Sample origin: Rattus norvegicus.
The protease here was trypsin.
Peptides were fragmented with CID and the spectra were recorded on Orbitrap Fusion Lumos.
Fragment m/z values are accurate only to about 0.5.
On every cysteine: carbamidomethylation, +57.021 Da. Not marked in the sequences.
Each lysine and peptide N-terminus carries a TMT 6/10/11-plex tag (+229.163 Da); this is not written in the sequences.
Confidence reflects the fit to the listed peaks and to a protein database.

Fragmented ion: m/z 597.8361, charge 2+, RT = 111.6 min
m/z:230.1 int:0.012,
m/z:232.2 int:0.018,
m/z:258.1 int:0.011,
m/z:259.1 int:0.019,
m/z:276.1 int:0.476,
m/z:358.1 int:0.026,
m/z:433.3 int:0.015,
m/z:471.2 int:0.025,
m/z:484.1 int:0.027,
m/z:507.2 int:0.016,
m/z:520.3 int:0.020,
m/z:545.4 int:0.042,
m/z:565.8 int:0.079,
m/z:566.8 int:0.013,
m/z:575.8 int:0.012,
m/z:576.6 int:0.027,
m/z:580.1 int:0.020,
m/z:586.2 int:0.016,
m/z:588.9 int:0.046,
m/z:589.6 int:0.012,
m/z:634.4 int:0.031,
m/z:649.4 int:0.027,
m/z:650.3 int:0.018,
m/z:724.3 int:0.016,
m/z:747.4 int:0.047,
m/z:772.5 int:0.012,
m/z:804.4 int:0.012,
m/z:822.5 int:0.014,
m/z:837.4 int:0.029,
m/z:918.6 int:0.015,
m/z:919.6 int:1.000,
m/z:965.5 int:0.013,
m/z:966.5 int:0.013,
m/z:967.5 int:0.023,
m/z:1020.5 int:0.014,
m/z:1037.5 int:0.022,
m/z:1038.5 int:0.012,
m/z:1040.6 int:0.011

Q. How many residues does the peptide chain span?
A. Number of residues: 8.

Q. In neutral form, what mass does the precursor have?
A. The m/z less the proton mass (1.00728), all multiplied by 2, is 1193.658 Da.

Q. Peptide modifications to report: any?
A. The answer is no.

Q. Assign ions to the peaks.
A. 276.1 y2 +TR, 837.4 y7, 358.1 b1 +Q, 471.2 b2 +L, 634.4 b3 +Y, 747.4 b4 +I, 804.4 b5 +G, 919.6 b6 +D, 1020.5 b7 +T, 588.9 parent-H2O^2+

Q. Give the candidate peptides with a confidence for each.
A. QLYIGDTR
ID confidence: high, 99%
Lower-ranked matches: none found